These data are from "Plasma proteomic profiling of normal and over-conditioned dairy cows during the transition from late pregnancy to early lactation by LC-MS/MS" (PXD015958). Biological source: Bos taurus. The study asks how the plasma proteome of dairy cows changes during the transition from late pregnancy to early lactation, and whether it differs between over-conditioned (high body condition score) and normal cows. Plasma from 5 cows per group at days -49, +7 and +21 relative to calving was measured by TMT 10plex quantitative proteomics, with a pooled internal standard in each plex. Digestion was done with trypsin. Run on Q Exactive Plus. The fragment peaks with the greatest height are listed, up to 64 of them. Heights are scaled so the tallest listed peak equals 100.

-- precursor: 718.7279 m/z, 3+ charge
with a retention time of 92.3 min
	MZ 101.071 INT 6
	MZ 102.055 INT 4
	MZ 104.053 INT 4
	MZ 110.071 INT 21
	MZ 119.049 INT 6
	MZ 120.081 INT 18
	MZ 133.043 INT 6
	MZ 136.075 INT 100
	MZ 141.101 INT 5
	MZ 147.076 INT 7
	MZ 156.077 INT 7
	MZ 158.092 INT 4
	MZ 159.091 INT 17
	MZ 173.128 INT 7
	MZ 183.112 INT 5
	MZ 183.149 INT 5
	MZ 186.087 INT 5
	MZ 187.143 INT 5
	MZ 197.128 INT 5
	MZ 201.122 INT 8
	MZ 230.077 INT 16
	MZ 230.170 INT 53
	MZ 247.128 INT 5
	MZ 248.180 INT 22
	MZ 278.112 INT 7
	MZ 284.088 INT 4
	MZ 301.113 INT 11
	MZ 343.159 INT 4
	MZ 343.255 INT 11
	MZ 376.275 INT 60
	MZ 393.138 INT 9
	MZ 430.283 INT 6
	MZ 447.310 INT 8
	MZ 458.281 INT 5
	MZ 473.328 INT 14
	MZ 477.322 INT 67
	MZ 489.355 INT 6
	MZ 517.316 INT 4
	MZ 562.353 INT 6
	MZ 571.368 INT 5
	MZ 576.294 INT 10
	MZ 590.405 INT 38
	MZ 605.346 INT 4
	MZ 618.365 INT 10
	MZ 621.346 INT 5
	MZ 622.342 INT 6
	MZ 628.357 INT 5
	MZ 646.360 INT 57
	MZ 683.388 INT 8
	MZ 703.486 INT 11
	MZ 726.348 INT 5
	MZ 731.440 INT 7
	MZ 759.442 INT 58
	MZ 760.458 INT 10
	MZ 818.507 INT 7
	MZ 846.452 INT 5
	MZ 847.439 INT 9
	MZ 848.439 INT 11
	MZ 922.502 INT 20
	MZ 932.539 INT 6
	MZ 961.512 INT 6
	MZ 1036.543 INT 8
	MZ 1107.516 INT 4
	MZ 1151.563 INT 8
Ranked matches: {"[+229.1629]-ISSEIYNDANDLLTK[+229.1629]": "confident"}
Modified residues: a TMT 6/10/11-plex tag on the N-terminus and a TMT 6/10/11-plex tag on K15 | Formula: C89[13C]8H158N20[15N]2O32 | Error: -0.1 ppm | Explained intensity: 66% | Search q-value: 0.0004 | From protein: Complement component 8, alpha polypeptide (C8A, Q2KIH5) | Order taken from the database: A9-N10
Annotated peaks: imm. Y (136.075), y2 (477.322), y1 (376.275), b5 (759.442), b4 (646.360), tag ion (230.170), y3 (590.405), b6 (922.502), int ND (230.077), y4 (703.486), b1 (343.255), int NDA (301.113), a4 (618.365), int YND (393.138), b8 (1151.563), b7 (1036.543), int YN (278.112), y5 (818.507), b2 (430.283), b4-H2O (628.357), int AN (186.087), int AN-CO (158.092), imm. E (102.055), int NDL (343.159), b3 (517.316)